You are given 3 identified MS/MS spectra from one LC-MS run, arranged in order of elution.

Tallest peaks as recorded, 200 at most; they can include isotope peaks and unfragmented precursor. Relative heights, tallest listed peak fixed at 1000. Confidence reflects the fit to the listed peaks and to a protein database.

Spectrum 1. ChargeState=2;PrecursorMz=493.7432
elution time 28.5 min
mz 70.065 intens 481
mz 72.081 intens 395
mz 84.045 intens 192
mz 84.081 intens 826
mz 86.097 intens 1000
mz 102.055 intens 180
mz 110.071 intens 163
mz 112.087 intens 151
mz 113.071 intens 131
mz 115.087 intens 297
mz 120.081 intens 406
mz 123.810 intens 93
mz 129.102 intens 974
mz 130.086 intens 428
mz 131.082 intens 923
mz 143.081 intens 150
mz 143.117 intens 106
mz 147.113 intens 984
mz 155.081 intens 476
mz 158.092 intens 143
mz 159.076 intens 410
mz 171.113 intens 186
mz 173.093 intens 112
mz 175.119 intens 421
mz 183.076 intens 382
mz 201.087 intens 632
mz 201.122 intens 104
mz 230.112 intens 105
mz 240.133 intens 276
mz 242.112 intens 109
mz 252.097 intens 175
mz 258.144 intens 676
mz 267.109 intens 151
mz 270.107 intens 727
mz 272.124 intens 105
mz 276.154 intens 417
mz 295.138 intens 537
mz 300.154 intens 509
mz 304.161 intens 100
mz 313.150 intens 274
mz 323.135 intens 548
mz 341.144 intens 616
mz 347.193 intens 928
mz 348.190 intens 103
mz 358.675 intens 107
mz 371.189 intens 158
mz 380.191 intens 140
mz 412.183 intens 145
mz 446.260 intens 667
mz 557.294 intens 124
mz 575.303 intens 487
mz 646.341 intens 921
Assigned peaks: y1 +K 147.113, y2 +E 276.154, y3 +A 347.193, y4 +V 446.260, y5 +E 575.303, y6 +A 646.341, b2 +(pyro)-QA 183.076, b3 +S 270.107, b4 +A 341.144, b5 +A 412.183, y1-H2O 129.102, y1-NH3 130.086, y2-H2O 258.144, y5-H2O 557.294, b3-H2O 252.097, b4-H2O 323.135, a1 84.045, a2 155.081, a3 242.112, a4 313.150, internal AA-CO 115.087, internal AS-CO 131.082, internal AA 143.081, internal VA-CO 143.117, internal AS 159.076, internal VA 171.113, internal AE-CO 173.093, internal AE 201.087, internal ASA 230.112, internal AAE 272.124, internal AEV 300.154, internal AAEV 371.189, imm. V 72.081, imm. K-NH3 84.081, imm. E 102.055
Sequence: (pyro)-QASAAEVAEK (confidence 0.99)
Mods: cyclisation to pyroglutamate on the N-terminus
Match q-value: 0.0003

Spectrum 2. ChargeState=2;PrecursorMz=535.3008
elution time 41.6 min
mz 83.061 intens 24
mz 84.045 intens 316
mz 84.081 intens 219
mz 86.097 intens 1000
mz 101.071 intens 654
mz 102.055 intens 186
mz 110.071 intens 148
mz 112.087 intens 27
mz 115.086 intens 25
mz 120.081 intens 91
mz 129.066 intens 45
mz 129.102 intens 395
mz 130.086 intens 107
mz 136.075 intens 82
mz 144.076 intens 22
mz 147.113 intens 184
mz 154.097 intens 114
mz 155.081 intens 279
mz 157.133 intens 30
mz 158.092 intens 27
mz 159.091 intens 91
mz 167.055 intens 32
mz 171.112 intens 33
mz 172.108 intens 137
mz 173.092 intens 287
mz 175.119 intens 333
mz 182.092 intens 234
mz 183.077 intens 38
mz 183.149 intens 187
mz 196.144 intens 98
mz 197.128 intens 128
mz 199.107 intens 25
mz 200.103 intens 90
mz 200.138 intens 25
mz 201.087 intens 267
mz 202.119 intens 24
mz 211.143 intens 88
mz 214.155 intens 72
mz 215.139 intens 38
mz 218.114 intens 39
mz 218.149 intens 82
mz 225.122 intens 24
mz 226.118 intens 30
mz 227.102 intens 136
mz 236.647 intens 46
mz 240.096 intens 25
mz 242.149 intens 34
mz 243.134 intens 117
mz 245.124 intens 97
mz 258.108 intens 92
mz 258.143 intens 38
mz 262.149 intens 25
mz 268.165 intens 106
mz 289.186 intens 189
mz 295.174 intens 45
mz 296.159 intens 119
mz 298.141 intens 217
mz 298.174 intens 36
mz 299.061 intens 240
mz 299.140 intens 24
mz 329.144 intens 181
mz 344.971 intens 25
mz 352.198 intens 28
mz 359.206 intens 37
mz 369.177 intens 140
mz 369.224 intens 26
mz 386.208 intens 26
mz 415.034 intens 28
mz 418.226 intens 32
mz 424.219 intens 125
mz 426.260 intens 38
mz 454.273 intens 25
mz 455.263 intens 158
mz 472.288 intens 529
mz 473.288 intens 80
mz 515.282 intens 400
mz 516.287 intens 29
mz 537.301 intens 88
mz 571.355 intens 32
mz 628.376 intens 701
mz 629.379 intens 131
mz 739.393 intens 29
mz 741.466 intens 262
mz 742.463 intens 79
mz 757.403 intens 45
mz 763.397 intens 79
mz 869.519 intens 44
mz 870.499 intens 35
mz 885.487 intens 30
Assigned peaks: y1 +R 175.119, y2 +S 262.149, y4 +PI 472.288, y5 +V 571.355, y6 +G 628.376, y7 +L 741.466, y8 +Q 869.519, b2 +AE 201.087, b3 +Q 329.144, y1-NH3 158.092, y2-NH3 245.124, y4-H2O 454.273, y4-NH3 455.263, y8-H2O^2 426.260, b2-H2O 183.077, b4-H2O 424.219, a2 173.092, internal PIS 298.174, imm. E-H2O 84.045, imm. L/I 86.097, imm. Q 101.071, imm. E 102.055, imm. R-NH3 112.087, y4 M+1 473.288, y6 M+1 629.379, y7 M+1 742.463
Sequence: AEQLGVPISR (confidence 0.90)
Mods: none
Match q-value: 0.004

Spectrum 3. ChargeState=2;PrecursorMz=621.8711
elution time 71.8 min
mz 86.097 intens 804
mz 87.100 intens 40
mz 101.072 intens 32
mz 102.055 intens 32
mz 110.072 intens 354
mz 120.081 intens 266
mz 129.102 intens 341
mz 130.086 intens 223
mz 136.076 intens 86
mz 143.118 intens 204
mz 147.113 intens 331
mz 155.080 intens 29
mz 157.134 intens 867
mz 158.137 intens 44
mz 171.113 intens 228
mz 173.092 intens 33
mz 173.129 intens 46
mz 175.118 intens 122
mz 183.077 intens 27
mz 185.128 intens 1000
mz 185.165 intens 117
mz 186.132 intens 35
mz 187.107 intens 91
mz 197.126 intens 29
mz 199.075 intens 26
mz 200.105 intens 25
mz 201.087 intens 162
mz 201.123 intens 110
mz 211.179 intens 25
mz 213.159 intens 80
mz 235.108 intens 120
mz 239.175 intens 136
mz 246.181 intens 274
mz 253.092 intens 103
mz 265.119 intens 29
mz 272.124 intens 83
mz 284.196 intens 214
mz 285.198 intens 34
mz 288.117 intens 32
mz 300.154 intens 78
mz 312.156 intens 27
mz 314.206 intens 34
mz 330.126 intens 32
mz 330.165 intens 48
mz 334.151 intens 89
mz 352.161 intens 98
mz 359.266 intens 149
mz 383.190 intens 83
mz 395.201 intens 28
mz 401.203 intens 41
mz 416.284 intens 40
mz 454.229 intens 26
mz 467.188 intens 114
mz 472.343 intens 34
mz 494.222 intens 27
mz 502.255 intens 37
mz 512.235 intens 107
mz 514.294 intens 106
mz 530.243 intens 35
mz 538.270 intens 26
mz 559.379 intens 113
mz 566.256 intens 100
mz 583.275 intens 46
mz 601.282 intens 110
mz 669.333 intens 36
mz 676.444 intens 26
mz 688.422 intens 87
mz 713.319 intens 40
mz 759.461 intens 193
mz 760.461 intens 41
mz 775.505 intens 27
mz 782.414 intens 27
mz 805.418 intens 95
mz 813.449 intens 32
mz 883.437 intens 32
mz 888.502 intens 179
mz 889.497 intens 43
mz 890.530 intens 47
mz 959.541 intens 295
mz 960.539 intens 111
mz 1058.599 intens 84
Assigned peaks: y1 +K 147.113, y2 +V 246.181, y3 +I 359.266, y5 +SL 559.379, y6 +E 688.422, y7 +A 759.461, y8 +E 888.502, y9 +A 959.541, y10 +V 1058.599, b2 +AL 185.128, b3 +V 284.196, y1-H2O 129.102, y1-NH3 130.086, a2 157.134, internal VA-CO 143.118, internal VA 171.113, internal AE-CO 173.092, internal SL-CO 173.129, internal AE-H2O 183.077, internal LV-CO 185.165, internal AE 201.087, internal SL 201.123, internal LV 213.159, internal AEA 272.124, internal AES 288.117, internal VAE 300.154, internal ESL-H2O 312.156, internal SLI 314.206, internal ESL 330.165, internal AESL 401.203, imm. L/I 86.097, imm. E 102.055, imm. L/I M+1 87.100, a2 M+1 158.137, b2 M+1 186.132, b3 M+1 285.198, y7 M+1 760.461, y9 M+1 960.539
Sequence: ALVAEAESLIVK (confidence 0.99)
Mods: none
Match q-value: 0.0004

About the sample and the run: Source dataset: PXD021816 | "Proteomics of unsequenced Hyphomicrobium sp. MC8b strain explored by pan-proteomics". Source species: Hyphomicrobium sp. MC8b. Experimental condition: strain: MC8b; material: cells; medium: mineral minimal medium; time: exponential phase; genome: PRJEB40967. Cleaved with trypsin. The instrument in this experiment was Q Exactive HF.